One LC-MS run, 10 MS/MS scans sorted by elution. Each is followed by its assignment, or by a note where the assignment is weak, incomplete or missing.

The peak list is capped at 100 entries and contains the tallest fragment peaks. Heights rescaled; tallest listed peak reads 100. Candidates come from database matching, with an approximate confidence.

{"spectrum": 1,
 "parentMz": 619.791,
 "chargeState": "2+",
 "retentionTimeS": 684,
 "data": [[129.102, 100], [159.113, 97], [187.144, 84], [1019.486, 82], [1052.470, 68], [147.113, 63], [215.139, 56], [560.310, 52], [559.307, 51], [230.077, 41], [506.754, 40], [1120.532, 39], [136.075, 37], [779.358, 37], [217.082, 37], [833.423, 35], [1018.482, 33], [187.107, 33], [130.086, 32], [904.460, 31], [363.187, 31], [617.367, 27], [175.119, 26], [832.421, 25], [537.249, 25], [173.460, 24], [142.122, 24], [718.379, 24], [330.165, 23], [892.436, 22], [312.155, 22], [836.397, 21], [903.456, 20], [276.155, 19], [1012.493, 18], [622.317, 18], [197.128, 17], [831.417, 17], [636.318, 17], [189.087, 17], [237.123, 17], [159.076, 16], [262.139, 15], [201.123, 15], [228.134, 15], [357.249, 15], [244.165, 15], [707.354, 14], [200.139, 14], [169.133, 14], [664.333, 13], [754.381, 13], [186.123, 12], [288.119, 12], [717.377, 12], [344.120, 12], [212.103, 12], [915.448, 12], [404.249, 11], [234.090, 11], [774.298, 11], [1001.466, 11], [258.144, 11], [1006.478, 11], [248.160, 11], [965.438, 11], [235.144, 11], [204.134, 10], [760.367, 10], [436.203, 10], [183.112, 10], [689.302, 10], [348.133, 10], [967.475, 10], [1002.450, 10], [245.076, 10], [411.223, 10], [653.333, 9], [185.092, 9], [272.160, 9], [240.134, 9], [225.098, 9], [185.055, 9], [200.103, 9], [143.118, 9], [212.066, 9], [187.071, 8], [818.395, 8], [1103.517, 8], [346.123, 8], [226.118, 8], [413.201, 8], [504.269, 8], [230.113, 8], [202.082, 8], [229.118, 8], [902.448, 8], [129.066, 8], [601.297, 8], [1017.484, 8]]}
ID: DNNLDEMKEK picked at isotope +3 (highly likely)
Theoretical neutral mass: 1234.5500 Da
Matched peaks: 129.10 is y(1)-H2O | 130.09 is y(1)-NH3 | 147.11 is y(1) | 202.08 is a(2) | 212.07 is b(2)-H2O | 230.08 is b(2) | 258.14 is y(2)-H2O | 276.16 is y(2) | 344.12 is b(3) | 404.25 is y(3) | 664.33 is y(5) | 779.36 is y(6) | 892.44 is y(7) | 1006.48 is y(8) | 1120.53 is y(9)

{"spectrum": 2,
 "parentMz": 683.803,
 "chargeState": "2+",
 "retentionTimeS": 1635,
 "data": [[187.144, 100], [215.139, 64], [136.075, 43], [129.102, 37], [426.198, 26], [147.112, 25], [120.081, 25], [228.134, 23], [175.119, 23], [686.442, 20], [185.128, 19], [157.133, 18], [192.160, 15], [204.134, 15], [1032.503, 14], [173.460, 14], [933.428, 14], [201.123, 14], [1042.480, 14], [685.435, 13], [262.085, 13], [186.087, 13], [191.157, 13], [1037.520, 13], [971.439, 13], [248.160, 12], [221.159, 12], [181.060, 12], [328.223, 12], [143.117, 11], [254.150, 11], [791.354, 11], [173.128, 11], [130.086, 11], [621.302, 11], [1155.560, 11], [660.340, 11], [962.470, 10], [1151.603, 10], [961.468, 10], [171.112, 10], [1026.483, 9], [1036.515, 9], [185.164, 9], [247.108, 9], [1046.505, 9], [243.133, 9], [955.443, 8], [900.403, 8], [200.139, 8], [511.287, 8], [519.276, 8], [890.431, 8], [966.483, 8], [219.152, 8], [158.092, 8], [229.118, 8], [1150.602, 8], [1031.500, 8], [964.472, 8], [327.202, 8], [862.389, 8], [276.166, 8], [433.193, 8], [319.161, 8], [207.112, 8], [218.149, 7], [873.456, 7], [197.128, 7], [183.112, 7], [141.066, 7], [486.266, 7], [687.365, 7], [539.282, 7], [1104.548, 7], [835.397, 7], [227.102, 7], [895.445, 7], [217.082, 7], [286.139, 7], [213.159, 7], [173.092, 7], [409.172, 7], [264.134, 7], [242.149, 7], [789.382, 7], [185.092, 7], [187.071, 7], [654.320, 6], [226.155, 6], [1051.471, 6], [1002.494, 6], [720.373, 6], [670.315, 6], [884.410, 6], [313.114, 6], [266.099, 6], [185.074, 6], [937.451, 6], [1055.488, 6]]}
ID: ANETDDVSEVMR picked at isotope +1 (highly likely)
Theoretical neutral mass: 1364.5878 Da
Matched peaks: 158.09 is a(2) | 175.12 is y(1) | 186.09 is b(2) | 621.30 is y(5) | 720.37 is y(6) | 835.40 is y(7) | 1051.47 is y(9)

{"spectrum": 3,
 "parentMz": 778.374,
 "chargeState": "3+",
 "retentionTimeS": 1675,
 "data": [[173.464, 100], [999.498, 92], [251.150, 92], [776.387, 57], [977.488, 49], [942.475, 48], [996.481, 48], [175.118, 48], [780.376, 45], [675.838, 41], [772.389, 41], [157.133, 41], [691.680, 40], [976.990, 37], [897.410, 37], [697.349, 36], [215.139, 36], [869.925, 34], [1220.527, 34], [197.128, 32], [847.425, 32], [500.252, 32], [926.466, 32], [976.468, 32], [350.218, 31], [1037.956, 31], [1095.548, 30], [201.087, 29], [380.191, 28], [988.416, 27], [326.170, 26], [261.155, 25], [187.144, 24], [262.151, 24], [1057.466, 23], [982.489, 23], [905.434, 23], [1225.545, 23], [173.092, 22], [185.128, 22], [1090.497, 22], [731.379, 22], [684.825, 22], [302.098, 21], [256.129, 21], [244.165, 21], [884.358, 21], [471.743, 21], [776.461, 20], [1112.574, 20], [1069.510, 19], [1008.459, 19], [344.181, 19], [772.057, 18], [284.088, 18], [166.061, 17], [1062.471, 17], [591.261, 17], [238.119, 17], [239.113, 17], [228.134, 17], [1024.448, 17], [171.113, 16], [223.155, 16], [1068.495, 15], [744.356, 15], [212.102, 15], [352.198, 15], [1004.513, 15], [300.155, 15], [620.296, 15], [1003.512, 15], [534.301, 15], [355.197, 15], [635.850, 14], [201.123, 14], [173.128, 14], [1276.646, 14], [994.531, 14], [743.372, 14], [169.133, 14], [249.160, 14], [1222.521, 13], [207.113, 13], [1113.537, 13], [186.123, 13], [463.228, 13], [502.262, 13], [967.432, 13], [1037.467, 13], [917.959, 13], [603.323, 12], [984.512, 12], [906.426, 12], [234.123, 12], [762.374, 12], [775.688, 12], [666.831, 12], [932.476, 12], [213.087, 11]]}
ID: AEEDGKPC(cam)VAYIGPNGAGHYVK picked at isotope +1 (highly likely)
Theoretical neutral mass: 2331.0954 Da
Matched peaks: 173.09 is a(2) | 201.09 is b(2) | 463.23 is y(9)-NH3(2+) | 471.74 is y(9)(2+) | 500.25 is y(10)(2+) | 603.32 is y(5) | 731.38 is y(7) | 942.48 is y(9) | 999.50 is y(10) | 1057.47 is b(10) | 1095.55 is y(11)-NH3 | 1112.57 is y(11) | 1220.53 is b(11)

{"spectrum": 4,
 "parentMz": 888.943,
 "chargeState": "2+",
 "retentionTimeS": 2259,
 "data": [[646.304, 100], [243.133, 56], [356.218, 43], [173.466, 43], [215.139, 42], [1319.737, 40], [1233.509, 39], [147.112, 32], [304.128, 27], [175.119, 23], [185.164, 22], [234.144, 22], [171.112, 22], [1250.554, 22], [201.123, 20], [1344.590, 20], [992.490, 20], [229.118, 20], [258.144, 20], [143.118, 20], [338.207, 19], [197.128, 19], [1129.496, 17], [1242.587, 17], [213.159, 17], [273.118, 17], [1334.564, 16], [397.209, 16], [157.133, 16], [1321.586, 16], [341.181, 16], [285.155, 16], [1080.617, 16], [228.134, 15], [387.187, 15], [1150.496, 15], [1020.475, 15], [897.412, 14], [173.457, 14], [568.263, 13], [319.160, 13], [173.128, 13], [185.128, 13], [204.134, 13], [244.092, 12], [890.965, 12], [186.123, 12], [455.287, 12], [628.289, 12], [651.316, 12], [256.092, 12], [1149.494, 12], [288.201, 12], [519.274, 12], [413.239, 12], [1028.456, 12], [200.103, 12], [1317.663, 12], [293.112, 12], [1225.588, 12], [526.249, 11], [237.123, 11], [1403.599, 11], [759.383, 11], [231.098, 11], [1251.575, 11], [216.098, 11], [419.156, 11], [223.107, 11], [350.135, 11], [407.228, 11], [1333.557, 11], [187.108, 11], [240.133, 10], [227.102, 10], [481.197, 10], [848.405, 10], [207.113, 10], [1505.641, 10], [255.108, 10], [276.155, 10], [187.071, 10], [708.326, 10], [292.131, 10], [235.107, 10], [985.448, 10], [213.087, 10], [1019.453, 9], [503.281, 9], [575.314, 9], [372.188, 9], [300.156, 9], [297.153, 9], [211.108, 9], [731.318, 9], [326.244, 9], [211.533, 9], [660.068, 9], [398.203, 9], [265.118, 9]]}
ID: ELIVATQM(ox)DIPGSEEK picked at isotope +1 (about even); else EIIVATQM(ox)DIPGSEEK picked at isotope +1 (about even)
Leucine and isoleucine cannot be told apart here.
Matched peaks, taking the likeliest candidate: 147.11 is y(1) | 215.14 is a(2) | 243.13 is b(2) | 258.14 is y(2)-H2O | 276.16 is y(2) | 326.24 is internal LIV | 338.21 is b(3)-H2O | 356.22 is b(3) | 387.19 is y(3)-H2O | 455.29 is b(4) | 628.29 is y(6)-H2O | 646.30 is y(6) | 759.38 is y(7) | 1149.49 is y(10) | 1150.50 is y(10) M+1 | 1233.51 is y(11)-NH3 | 1250.55 is y(11) | 1321.59 is y(12)

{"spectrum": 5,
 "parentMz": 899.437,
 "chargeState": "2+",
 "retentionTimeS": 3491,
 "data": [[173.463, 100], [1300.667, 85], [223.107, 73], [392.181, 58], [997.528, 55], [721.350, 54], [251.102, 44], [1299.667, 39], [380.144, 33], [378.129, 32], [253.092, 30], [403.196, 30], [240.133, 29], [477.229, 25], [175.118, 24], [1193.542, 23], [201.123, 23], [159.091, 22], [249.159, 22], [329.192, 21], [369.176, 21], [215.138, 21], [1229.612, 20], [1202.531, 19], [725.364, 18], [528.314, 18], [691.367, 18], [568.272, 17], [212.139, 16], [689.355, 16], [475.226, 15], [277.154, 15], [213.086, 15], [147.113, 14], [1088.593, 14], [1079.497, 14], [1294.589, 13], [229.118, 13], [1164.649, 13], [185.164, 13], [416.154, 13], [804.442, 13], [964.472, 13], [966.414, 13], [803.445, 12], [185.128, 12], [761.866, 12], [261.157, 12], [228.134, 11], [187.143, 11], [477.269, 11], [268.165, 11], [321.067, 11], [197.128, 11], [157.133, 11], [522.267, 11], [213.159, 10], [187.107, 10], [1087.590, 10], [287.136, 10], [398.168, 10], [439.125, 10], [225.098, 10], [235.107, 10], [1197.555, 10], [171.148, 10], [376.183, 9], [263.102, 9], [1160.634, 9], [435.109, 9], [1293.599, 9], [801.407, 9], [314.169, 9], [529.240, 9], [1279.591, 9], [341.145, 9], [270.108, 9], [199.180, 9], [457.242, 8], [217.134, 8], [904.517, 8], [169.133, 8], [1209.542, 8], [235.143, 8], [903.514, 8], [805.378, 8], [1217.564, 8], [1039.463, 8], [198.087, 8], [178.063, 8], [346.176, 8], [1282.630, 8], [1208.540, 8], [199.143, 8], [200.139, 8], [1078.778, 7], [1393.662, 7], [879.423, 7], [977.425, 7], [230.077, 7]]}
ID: LYDLVNDGSVPFTNDK picked at isotope +1 (highly likely)
Theoretical neutral mass: 1795.8628 Da
Matched peaks: 147.11 is y(1) | 249.16 is a(2) | 277.15 is b(2) | 376.18 is y(3) | 392.18 is b(3) | 477.23 is y(4) | 721.35 is y(6) | 964.47 is y(9) | 1079.50 is y(10) | 1193.54 is y(11)

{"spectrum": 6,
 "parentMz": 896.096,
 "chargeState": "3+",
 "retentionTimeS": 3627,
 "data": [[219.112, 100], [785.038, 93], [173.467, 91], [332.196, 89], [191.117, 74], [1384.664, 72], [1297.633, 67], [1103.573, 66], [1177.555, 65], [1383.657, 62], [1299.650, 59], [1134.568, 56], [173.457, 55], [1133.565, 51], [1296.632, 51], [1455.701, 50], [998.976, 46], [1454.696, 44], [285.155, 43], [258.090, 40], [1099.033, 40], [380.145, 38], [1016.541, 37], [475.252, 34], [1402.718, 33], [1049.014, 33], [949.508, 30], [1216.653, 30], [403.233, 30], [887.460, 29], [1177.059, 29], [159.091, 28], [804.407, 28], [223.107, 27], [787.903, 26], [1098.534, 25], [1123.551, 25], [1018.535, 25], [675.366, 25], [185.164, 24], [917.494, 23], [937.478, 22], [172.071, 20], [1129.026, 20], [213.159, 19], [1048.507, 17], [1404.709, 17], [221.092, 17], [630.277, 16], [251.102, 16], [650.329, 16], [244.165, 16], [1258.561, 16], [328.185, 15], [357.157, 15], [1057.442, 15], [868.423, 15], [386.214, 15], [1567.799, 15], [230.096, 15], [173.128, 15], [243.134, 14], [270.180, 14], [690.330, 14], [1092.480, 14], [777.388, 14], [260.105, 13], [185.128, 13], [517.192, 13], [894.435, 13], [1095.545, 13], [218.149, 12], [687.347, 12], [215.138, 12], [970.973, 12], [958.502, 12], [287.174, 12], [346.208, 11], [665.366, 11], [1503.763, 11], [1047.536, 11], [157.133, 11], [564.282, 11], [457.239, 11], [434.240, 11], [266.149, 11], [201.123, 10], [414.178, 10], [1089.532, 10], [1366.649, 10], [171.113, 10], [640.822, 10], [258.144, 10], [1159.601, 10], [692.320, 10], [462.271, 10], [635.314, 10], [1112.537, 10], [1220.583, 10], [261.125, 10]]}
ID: YGIPC(cam)VGFGPGAESQAHAPNE(me)VTWK (less likely)
Matched peaks: 159.09 is imm(W) | 221.09 is b(2) | 434.24 is y(3) | 690.33 is b(6) | 785.04 is y(22)(3+) | 868.42 is y(16)(2+) | 887.46 is y(7) | 894.44 is b(8) | 958.50 is y(8) | 998.98 is y(19)(2+) | 1048.51 is b(10) | 1095.55 is y(9) | 1177.06 is y(22)(2+) | 1177.56 is b(23)(2+)

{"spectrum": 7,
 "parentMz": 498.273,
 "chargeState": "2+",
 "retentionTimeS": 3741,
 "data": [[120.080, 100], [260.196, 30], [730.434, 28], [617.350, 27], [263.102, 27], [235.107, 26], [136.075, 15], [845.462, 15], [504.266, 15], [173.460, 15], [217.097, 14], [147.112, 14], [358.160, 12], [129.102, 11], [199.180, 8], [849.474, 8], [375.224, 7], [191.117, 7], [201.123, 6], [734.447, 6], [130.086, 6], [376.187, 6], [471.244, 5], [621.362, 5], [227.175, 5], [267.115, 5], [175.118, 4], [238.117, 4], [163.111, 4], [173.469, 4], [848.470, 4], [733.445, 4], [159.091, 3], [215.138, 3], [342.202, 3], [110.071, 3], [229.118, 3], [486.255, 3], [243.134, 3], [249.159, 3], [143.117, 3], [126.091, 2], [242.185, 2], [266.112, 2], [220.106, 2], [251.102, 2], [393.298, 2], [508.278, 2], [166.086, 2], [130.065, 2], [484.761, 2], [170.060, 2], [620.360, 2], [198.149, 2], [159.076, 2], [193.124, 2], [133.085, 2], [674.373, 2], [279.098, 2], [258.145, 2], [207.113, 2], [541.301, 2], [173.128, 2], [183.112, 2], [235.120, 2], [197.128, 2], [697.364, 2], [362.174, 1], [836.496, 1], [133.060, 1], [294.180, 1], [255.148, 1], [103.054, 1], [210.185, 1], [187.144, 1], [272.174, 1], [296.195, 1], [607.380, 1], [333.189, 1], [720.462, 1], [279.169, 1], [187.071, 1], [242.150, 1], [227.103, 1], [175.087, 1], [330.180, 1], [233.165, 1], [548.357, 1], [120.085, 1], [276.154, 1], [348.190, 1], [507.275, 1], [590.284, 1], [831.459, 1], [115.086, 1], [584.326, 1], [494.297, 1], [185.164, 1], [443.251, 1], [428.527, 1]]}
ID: FDILEDLK picked at isotope +3 (almost certain)
Theoretical neutral mass: 991.5226 Da
Matched peaks: 120.08 is imm(F) | 129.10 is y(1)-H2O | 130.09 is y(1)-NH3 | 147.11 is y(1) | 199.18 is internal IL-CO | 201.12 is internal DI-CO | 215.14 is internal LE-CO | 227.18 is internal IL | 229.12 is internal DI | 235.11 is a(2) | 242.19 is y(2)-H2O | 243.13 is internal LE | 260.20 is y(2) | 263.10 is b(2) | 342.20 is internal DIL | 348.19 is a(3) | 358.16 is internal LED | 375.22 is y(3) | 376.19 is b(3) | 471.24 is internal DILE | 486.26 is y(4)-H2O | 504.27 is y(4) | 617.35 is y(5) | 730.43 is y(6) | 845.46 is y(7)

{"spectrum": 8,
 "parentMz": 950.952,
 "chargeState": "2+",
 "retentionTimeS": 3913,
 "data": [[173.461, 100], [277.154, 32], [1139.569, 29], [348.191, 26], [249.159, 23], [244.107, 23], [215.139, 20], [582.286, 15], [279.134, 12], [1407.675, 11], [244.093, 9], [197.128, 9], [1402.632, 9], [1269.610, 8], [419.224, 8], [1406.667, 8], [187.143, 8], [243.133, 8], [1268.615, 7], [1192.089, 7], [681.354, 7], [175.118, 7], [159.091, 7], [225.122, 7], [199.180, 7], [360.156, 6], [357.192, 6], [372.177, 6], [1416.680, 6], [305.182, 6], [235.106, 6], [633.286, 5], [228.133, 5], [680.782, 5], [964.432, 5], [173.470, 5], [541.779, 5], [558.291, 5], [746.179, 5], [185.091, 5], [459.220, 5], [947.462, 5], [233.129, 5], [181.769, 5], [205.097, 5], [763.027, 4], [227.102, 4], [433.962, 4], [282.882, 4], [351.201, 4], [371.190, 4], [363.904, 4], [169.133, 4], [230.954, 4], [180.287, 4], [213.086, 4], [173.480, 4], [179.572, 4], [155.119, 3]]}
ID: ELENFEPDFVVYNASK (almost certain)
Theoretical neutral mass: 1899.8891 Da
Matched peaks: 215.14 is a(2) | 225.12 is b(2)-H2O | 243.13 is b(2) | 305.18 is y(3) | 360.16 is internal PDF | 372.18 is b(3) | 419.22 is y(4) | 459.22 is internal PDFV | 558.29 is internal PDFVV | 582.29 is y(5) | 633.29 is b(5) | 681.35 is y(6) | 1139.57 is y(10) | 1268.62 is y(11) | 1269.61 is y(11) M+1

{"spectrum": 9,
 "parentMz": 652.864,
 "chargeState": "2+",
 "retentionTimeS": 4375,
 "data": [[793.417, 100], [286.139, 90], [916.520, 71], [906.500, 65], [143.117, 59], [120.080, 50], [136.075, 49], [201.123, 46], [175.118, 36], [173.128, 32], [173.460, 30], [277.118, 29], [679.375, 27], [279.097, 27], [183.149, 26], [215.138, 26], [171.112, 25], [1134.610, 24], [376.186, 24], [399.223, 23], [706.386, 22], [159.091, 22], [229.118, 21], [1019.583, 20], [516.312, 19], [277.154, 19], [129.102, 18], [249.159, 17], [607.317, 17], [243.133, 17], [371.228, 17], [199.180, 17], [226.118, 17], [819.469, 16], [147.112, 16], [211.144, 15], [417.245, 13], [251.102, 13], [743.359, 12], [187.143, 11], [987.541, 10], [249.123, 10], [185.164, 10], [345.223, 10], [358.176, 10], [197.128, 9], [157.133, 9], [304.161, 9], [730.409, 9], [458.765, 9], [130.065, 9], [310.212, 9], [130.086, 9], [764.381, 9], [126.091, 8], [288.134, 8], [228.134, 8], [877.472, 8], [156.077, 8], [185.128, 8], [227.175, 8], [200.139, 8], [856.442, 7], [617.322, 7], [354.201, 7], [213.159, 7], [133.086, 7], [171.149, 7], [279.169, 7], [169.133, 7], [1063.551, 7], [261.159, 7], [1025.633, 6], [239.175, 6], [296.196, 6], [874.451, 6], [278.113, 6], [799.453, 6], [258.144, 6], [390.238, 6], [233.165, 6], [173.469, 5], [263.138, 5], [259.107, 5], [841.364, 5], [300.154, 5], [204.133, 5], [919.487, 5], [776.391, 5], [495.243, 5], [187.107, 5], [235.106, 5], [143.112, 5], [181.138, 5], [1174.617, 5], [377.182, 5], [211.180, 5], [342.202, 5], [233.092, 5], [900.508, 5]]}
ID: no peptide assigned

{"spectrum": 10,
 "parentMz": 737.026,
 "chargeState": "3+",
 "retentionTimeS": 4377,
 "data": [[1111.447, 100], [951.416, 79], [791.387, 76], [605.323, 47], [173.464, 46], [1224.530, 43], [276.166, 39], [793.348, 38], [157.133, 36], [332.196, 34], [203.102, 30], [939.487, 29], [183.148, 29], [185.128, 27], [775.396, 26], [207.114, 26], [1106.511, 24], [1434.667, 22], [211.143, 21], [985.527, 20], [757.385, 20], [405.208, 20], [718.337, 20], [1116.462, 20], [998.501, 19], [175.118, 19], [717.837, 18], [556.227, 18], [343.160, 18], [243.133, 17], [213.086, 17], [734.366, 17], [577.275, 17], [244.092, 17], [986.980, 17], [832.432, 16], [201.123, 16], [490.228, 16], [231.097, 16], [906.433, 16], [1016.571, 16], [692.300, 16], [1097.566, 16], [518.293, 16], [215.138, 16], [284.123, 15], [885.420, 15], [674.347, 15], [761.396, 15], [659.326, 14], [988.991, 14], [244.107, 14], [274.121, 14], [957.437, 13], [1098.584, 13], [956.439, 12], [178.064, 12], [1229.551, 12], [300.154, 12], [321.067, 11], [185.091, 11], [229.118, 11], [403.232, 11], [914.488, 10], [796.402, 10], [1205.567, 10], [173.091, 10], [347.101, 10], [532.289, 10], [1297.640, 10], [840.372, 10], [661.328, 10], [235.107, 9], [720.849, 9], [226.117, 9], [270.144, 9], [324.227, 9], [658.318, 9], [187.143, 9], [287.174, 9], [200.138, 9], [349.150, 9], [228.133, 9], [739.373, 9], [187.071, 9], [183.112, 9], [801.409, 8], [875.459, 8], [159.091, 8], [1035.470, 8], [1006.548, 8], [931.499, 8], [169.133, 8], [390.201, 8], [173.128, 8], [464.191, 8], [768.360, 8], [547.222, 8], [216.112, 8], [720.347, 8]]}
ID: ALFAN(deam)GVTPIIC(cam)C(cam)GESLETR (highly likely)
Theoretical neutral mass: 2208.0555 Da
Matched peaks: 157.13 is a(2) | 173.13 is internal VT-CO | 175.12 is y(1) | 183.11 is internal VT-H2O | 183.15 is internal PI-CO | 185.13 is b(2) | 187.07 is internal AN(deam) | 201.12 is internal VT | 203.10 is internal ET-CO | 211.14 is internal PI | 213.09 is internal ET-H2O | 215.14 is internal LE-CO | 231.10 is internal ET | 243.13 is internal LE | 244.09 is internal AN(deam)G | 274.12 is internal IC(cam) | 276.17 is y(2) | 321.07 is internal C(cam)C(cam) | 324.23 is internal PII | 332.20 is b(3) | 343.16 is internal AN(deam)GV | 347.10 is internal C(cam)GE | 403.23 is b(4) | 405.21 is y(3) | 518.29 is y(4) | 547.22 is y(9)-H2O(2+) | 556.23 is y(9)(2+) | 605.32 is y(5) | 674.35 is b(7) | 717.84 is y(12)(2+) | 718.34 is y(12)(2+) M+1 | 734.37 is y(6) | 757.39 is b(8)-H2O | 768.36 is y(13)(2+) | 775.40 is b(8) | 791.39 is y(7) | 951.42 is y(8) | 985.53 is b(10) | 1111.45 is y(9) | 1224.53 is y(10) | 1434.67 is y(12)

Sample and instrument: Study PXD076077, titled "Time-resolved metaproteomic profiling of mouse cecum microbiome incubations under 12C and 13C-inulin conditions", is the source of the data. Mouse cecal microbial communities were incubated anaerobically in diluted medium with inulin, either unlabeled or uniformly 13C-labeled, to trace substrate assimilation into proteins by proteomic stable isotope probing. Samples were taken over a 24-hour time course (0–24 h) with biological replicates and analysed by label-free metaproteomics. Cecal microbial cells incubated anaerobically at 37 °C in 10-fold diluted Gifu medium with 4 g/l inulin or U-13C-inulin; proteins trypsin-digested; label-free DDA LC-MS/MS on Orbitrap Fusion. Digestion of the proteins employed trypsin. Acquired on Orbitrap Fusion with HCD.